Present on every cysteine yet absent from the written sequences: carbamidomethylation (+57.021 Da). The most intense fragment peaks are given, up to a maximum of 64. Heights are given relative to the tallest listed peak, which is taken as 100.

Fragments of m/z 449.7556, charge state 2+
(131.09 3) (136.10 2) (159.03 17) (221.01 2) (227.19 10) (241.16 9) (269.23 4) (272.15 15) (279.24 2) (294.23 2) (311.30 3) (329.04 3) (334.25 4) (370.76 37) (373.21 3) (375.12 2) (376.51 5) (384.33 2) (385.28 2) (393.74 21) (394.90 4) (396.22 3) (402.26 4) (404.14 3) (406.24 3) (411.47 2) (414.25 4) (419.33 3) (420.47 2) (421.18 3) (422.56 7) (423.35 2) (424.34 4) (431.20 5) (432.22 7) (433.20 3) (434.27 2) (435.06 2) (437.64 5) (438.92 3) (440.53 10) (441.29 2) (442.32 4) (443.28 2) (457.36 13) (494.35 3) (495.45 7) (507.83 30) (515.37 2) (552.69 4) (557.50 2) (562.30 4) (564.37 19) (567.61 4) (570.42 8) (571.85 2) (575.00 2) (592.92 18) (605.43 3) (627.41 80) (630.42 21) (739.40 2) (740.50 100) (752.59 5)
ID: SALGIYFK, probability 70%
Ion assignments: 294.23 (y2 +FK), 457.36 (y3 +Y), 570.42 (y4 +I), 627.41 (y5 +G), 740.50 (y6 +L), 370.76 (y6++), 159.03 (b2 +SA), 272.15 (b3 +L), 442.32 (b5 +GI), 605.43 (b6 +Y), 752.59 (b7 +F), 311.30 (b4-H2O), 424.34 (b5-H2O), 131.09 (a2), 136.10 (imm. Y)

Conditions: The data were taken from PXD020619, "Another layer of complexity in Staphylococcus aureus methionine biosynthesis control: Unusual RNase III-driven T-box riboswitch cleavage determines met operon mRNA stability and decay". The analysed material came from Staphylococcus aureus subsp. aureus str. Newman. Experimental condition: strain: Newman; material: cells; medium: chemically defined medium without methionine; treatment: methionine addition after methionine deprivation; dose: 10 mM methionine; time: 60 min after methionine addition; method: Orbitrap Elite, label-free. Enzymatic digestion was performed using trypsin. Fragmentation used: CID. Low-resolution MS/MS; allow 0.5 m/z on fragment masses.